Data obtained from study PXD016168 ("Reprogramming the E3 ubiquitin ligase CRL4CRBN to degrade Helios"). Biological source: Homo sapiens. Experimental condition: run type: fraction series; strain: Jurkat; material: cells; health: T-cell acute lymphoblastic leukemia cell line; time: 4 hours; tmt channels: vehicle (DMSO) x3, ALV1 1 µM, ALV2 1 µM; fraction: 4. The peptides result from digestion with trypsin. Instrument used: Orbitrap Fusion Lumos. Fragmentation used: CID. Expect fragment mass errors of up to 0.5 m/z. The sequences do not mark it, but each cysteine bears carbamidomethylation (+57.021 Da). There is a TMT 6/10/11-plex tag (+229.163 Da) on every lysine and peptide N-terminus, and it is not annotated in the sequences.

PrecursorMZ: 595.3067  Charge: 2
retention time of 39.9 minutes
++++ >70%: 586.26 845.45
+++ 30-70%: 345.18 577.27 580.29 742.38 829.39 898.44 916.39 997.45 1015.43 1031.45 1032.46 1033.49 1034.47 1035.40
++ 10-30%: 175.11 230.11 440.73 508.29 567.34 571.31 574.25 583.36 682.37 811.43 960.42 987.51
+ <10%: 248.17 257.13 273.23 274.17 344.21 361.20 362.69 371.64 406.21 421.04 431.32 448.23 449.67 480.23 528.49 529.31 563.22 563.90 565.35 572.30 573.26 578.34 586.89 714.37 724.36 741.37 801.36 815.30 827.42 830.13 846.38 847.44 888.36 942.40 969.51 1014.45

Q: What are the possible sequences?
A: DYSFSSVR (99%)

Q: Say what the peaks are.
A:
- y7, 845.45
- p-H2O^2, 586.26
- b6, 916.39
- b1, 345.18
- b6-H2O, 898.44
- b7, 1015.43
- b5, 829.39
- b4, 742.38
- b7-H2O, 997.45
- b3-H2O, 577.27
- y6, 682.37
- b2, 508.29
- b5-H2O, 811.43
- y1, 175.11
- a3, 567.34
- a7, 987.51
- a2, 480.23
- a4, 714.37
- y3-NH3, 344.21
- y2-NH3, 257.13
- b4-H2O, 724.36
- y4-NH3, 431.32
- y4, 448.23
- a6, 888.36
- y7 13C, 846.38
- y2, 274.17
- a5, 801.36
- y3, 361.20
- y7-H2O, 827.42

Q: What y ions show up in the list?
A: y1, y2, y3, y4, y6 and y7.

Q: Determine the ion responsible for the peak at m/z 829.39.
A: m/z 829.39 = b5; the first 5 residues (DYSFS), charge 1+.

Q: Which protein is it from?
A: Tetratricopeptide repeat protein 5 (TTC5, Q8N0Z6), residues 402 to 409.

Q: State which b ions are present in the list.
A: b1, b2, b4, b5, b6 and b7.